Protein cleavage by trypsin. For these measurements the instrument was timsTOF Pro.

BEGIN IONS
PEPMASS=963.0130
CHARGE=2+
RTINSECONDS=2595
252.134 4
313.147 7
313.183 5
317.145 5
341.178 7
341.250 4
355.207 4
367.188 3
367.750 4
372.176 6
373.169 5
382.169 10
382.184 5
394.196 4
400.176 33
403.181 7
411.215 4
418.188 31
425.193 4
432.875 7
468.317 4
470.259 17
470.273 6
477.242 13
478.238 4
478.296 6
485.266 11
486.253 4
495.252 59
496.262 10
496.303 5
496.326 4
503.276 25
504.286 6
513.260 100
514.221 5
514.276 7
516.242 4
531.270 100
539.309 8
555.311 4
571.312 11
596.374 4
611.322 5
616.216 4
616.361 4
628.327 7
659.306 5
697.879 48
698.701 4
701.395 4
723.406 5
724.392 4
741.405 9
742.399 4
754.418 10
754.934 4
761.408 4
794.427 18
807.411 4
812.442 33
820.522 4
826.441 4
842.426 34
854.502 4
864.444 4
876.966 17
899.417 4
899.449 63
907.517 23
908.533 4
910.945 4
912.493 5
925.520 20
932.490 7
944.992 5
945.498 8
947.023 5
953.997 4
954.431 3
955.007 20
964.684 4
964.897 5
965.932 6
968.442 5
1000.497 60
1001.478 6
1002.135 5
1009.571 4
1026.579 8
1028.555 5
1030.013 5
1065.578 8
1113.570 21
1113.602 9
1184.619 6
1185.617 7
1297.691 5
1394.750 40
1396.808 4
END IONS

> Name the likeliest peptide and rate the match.
  TATGSIPLAITGPSSTPTPR 99%

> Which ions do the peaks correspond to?
513.260 (b6-H2O+), 531.270 (b6+), 899.449 (y9+), 1000.497 (y10+), 697.879 (y14++), 1394.750 (y14+), 842.426 (y8+), 400.176 (b5-H2O+), 812.442 (b9+), 418.188 (b5+), 503.276 (a6+), 907.517 (b10-H2O+), 1113.570 (y11+), 925.520 (b10+), 794.427 (b9-H2O+), 876.966 (y18++), 571.312 (y5+), 754.418 (y15++), 741.405 (b8+), 1065.578 (b12-H2O+), 1026.579 (b11+), 1185.617 (y12+ iso1), 628.327 (b7+), 313.147 (b4-H2O+), 1184.619 (y12+), 470.273 (y4+), 1297.691 (y13+), 912.493 (y19++), 723.406 (b8-H2O+), 373.169 (internal PSST), 826.441 (y17++), 953.997 (prec-H2O++), 355.207 (y3-H2O+)

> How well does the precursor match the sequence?
Theory gives m/z 963.0206; the error is then -7.8 ppm.

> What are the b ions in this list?
b5, b6, b7, b8, b9, b10 and b11.

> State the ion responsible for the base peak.
m/z: 513.260 | Ion: b6-H2O+ | Description: the first 6 residues (TATGSI), charge 1+ after loss of water